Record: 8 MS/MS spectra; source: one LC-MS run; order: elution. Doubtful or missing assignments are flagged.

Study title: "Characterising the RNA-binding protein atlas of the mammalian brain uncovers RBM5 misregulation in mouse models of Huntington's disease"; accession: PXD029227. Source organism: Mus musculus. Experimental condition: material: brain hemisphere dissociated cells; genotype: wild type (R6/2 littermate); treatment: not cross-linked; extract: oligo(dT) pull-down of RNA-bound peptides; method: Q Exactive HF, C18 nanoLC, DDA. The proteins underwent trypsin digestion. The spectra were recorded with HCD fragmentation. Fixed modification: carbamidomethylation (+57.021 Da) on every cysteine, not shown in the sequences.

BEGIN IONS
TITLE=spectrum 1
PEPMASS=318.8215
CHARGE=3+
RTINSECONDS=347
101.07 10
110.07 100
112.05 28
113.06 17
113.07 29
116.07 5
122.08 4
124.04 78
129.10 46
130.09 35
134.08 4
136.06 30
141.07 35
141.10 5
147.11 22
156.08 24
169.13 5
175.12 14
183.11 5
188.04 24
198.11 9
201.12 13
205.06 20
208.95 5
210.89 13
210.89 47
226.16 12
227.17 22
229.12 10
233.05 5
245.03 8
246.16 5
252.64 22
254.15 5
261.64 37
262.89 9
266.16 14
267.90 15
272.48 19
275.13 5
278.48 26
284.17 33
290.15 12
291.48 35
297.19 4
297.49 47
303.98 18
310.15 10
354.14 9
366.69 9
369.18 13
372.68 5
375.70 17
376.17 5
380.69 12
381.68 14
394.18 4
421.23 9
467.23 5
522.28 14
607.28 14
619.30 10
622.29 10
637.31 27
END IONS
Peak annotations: 147.11 y1 +K | 284.17 y2 +H | 421.23 y3 +H | 522.28 y4 +T | 261.64 y4^2+ | 637.31 y5 +D | 375.70 y6^2+ +L | 205.06 b2 +GM[+15.9949] | 129.10 y1-H2O | 130.09 y1-NH3 | 266.16 y2-H2O | 252.64 y4-H2O^2+ | 619.30 y5-H2O | 310.15 y5-H2O^2+ | 366.69 y6-H2O^2+ | 141.07 b2-CH4SO | 254.15 b3-CH4SO | 369.18 b4-CH4SO | 607.28 b6-CH4SO | 297.49 precursor-CH4SO^3+ | 354.14 int(DTH) | 376.17 int(THH) | 467.23 int(LDTH) | 110.07 H immonium
Best candidate: GM[+15.9949]LDTHHK 99%
Modified residues: oxidation on M2

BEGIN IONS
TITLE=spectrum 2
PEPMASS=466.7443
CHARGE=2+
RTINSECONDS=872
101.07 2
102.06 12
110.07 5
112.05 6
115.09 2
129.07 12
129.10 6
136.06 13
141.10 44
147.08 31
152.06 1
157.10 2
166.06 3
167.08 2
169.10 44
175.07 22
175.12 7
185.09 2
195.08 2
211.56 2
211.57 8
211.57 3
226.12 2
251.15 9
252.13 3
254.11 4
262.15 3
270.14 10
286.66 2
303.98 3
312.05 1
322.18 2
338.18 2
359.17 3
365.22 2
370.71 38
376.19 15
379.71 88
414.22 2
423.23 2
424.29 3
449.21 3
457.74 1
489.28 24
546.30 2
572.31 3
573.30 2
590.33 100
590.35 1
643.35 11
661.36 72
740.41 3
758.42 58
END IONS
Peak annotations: 175.12 y1 +R | 262.15 y2 +S | 590.33 y6 | 661.36 y7 +A | 572.31 y6-H2O | 573.30 y6-NH3 | 286.66 y6-H2O^2+ | 643.35 y7-H2O | 322.18 y7-H2O^2+ | 254.11 b3-H2O | 102.06 a1 | 457.74 precursor-H2O^2+
Best candidate: EAAAGLGTSR 55%; or something else 45%

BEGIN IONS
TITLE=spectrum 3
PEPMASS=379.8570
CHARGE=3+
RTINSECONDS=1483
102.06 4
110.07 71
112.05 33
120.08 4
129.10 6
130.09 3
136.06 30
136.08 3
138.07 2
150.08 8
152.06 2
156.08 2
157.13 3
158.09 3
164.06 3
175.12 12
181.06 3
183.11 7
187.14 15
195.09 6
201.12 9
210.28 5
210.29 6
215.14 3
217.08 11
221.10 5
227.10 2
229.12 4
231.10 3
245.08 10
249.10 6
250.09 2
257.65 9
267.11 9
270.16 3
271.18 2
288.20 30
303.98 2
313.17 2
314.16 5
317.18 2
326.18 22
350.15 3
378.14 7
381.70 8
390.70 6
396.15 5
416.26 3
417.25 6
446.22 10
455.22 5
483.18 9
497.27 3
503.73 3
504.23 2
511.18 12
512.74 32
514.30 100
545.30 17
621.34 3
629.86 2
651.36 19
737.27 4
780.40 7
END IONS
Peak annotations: 175.12 y1 +R | 288.20 y2 +L | 417.25 y3 +E | 514.30 y4 +P | 257.65 y4^2+ | 651.36 y5 +H | 326.18 y5^2+ | 780.40 y6 +E | 390.70 y6^2+ | 455.22 y7^2+ +E | 512.74 y8^2+ +D | 229.12 b2 +LD | 158.09 y1-NH3 | 271.18 y2-NH3 | 497.27 y4-NH3 | 317.18 y5-H2O^2+ | 381.70 y6-H2O^2+ | 446.22 y7-H2O^2+ | 503.73 y8-H2O^2+ | 504.23 y8-NH3^2+ | 201.12 a2 | 217.08 int(DE-CO) | 227.10 int(PE) | 245.08 int(DE) | 249.10 int(EH-H2O) | 267.11 int(EH) | 378.14 int(EEH-H2O) | 396.15 int(EEH) | 511.18 int(DEEH) | 102.06 E immonium | 110.07 H immonium
Best candidate: LDEEHPELR 99%
Modified residues: none

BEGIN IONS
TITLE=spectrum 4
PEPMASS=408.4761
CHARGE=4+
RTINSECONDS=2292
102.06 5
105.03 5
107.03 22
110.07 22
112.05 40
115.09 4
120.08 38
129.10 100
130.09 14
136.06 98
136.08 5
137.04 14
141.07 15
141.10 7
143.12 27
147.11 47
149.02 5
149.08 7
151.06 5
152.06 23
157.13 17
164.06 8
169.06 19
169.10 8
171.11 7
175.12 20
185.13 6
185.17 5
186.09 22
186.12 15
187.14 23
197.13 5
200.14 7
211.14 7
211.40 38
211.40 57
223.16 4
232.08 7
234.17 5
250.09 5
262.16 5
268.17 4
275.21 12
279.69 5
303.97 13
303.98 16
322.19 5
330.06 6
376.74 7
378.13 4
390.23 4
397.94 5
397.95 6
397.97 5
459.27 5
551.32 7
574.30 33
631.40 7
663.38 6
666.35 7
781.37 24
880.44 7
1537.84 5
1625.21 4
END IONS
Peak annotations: 147.11 y1 +K | 275.21 y2 +K | 551.32 y4 +FE | 666.35 y5 +D | 781.37 y6 +D | 880.44 y7 +V | 574.30 y10^2+ +PGL | 186.09 b2 +AN | 129.10 y1-H2O | 130.09 y1-NH3 | 169.06 b2-NH3 | 268.17 int(PGL) | 378.13 int(DDF) | 102.06 E immonium | 120.08 F immonium
Best candidate: ANVAKPGLVDDFEKK 99%
Modified residues: none

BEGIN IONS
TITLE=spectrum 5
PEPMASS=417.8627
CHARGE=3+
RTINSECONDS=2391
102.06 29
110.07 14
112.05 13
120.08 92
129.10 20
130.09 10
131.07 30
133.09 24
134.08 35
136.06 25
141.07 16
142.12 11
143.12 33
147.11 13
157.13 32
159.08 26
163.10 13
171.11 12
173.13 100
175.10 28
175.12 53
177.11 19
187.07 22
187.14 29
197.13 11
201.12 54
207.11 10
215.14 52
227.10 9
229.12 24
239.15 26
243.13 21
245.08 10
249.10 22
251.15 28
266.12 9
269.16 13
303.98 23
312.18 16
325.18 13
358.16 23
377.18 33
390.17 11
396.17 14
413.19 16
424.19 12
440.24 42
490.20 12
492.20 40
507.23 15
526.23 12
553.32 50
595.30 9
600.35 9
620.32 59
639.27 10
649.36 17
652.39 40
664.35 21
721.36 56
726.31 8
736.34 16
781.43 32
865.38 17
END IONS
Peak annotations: 175.12 y1 +R | 377.18 y3 +SD | 492.20 y4 +D | 639.27 y5 +F | 726.31 y6 +S | 266.12 b2 +QH | 413.19 b3 +F | 249.10 b2-NH3 | 396.17 b3-NH3 | 595.30 b5-H2O | 110.07 H immonium | 120.08 F immonium
Best candidate: QHFISFDSDR 98%
Modified residues: none
Further peaks fit a co-eluting peptide: LEDLEVIQHR (3+, m/z 417.90): 243.13 b2 | 312.18 y2 | 358.16 b3 | 440.24 y3 | 553.32 y4 | 652.39 y5 | 781.43 y6

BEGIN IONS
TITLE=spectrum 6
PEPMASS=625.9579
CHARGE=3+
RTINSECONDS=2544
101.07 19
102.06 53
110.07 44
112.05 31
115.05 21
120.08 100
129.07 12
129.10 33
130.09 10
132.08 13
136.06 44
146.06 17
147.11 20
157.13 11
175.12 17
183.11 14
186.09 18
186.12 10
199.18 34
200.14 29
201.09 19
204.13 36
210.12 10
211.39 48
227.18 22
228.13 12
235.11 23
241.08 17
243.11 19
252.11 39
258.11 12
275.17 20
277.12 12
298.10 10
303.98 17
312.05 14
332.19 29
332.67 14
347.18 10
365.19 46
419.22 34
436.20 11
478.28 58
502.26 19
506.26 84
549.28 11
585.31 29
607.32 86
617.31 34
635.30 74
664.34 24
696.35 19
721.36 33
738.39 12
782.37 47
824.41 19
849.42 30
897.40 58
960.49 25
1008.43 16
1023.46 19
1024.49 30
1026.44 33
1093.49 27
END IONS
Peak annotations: -
Best candidate: not identified
A peptide near this m/z would explain some peaks: QVAEQFLNM[+15.9949]R (2+, m/z 626.31): 175.12 y1 | 228.13 b2 | 436.20 y3 | 549.28 y4 | 696.35 y5 | 824.41 y6 | 1024.49 y8

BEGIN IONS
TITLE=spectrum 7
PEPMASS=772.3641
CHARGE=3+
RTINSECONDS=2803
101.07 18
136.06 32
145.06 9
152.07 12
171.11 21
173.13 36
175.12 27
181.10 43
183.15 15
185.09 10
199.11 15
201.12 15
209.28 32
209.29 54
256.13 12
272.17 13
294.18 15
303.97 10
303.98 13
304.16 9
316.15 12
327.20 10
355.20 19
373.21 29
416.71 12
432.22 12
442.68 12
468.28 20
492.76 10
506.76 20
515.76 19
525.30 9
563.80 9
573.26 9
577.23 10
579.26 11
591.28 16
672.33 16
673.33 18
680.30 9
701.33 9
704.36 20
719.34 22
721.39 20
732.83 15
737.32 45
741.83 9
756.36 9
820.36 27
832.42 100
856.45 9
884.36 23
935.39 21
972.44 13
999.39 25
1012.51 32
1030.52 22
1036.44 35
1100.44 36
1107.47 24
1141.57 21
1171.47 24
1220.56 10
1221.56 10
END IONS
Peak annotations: -
Best candidate: unidentified

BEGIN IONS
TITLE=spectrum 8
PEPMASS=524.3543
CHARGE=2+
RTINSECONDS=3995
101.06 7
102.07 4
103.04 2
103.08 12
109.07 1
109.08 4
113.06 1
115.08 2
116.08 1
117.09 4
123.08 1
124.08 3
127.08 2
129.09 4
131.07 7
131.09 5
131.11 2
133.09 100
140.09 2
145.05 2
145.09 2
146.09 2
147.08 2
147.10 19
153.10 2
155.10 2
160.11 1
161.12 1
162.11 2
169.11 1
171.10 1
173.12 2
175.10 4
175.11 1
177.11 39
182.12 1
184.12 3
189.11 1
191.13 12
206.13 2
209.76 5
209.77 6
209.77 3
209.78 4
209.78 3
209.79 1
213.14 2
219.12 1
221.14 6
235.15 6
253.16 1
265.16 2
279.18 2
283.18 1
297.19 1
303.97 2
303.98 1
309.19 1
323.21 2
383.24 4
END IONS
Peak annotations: -
Best candidate: unassigned